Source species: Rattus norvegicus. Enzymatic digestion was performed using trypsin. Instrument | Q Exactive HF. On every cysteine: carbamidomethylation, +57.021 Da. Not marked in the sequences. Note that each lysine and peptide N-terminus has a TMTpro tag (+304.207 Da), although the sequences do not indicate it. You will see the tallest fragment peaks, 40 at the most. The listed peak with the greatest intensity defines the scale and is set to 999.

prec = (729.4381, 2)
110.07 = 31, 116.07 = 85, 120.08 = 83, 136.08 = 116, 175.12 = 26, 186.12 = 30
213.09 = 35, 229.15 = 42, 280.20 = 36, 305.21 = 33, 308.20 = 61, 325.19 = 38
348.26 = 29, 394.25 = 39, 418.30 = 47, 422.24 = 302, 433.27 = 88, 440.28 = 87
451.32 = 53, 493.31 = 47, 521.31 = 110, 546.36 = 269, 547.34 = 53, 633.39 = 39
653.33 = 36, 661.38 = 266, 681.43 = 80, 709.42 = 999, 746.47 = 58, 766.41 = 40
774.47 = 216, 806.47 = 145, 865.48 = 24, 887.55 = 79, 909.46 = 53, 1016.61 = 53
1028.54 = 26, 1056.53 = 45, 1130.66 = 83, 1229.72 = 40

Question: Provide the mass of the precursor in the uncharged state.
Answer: Evaluating 2 × (m/z − 1.00728) gives 1456.862 Da.

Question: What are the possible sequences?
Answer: QIYPPINVLP - 99%

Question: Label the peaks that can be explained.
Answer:
b3 709.42
int PPIN 422.24
b2 546.36
b4 806.47
imm(Y) 136.08
int PPINV 521.31
b1 433.27
int INVL 440.28
y1 116.07
b7 1130.66
a3 681.43
int PPI 308.20
b6 1016.61
y2 229.15
b8 1229.72
int PIN 325.19
cleaved tag 305.21